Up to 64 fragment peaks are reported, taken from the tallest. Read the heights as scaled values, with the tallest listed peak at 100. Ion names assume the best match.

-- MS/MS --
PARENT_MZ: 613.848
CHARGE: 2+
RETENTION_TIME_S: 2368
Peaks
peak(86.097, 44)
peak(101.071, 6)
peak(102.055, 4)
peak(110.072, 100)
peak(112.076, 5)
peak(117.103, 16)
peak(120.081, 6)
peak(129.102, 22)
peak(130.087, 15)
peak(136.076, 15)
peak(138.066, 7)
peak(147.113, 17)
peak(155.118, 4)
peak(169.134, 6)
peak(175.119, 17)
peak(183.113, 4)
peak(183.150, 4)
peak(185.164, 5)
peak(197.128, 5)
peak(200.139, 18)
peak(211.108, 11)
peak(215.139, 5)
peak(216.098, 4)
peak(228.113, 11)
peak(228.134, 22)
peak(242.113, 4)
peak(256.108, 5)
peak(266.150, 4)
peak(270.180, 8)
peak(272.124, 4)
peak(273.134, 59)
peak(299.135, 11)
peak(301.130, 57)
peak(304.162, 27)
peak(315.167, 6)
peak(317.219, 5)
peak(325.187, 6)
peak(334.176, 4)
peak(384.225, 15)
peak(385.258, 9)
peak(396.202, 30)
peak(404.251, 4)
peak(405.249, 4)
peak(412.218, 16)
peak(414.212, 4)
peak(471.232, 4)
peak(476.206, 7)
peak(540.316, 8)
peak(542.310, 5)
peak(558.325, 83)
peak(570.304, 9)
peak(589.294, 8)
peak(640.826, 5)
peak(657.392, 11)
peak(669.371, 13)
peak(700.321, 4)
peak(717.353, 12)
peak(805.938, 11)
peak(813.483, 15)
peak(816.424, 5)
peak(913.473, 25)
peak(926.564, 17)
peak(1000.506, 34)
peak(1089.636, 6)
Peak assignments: 147.11: y1 +K, 317.22: y3 +GI, 404.25: y4 +S, 558.33: y6 +PG, 657.39: y7 +V, 813.48: y9 +GV, 926.56: y10 +L, 1089.64: y11 +Y, 301.13: b2 +HY, 414.21: b3 +L, 471.23: b4 +G, 570.30: b5 +V, 669.37: b6 +V, 129.10: y1-H2O, 130.09: y1-NH3, 540.32: y6-H2O, 396.20: b3-H2O, 273.13: a2, 542.31: a5, 169.13: internal VP-CO, 197.13: internal VP, 242.11: internal PGS, 270.18: internal LGV, 299.14: internal PGSG, 315.17: internal GSGI, 334.18: internal YLG, 412.22: internal PGSGI, 86.10: imm L/I, 110.07: imm H, 136.08: imm Y
Top candidate: HYLGVVPGSGIK
Conf.: very strong, 99%
PTMs: none | Bonds covered: 9 of 11 | Order taken from the database: P7-G8, G10-I11

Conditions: Digestion enzyme: trypsin. How were the spectra acquired? On Q Exactive, using HCD.